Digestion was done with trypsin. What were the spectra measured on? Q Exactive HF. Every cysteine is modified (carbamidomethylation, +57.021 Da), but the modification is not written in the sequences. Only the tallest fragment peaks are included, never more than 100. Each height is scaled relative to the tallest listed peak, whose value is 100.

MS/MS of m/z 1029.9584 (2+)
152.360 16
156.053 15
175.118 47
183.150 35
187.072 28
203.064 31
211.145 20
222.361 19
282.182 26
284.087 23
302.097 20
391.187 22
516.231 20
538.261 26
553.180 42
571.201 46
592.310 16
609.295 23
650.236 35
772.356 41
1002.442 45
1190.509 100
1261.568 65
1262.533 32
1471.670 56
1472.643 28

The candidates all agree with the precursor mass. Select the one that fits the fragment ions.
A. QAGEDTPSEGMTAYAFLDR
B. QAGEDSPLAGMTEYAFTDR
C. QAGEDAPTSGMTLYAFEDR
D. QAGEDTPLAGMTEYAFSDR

B, sequence QAGEDSPLAGMTEYAFTDR. Per candidate, the matched b and y ions number 1 for A, 9 for B, 1 for C and 1 for D.

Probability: 0.99
Peaks accounted for: 175.118 y1; 187.072 GE internal; 203.064 DS internal; 211.145 PL internal; 282.182 PLA internal; 284.087 GED-H2O internal; 302.097 GED internal; 391.187 y3; 538.261 y4; 571.201 b6-NH3; 609.295 y5; 772.356 y6; 1002.442 y8; 1190.509 y10; 1261.568 y11; 1471.670 y13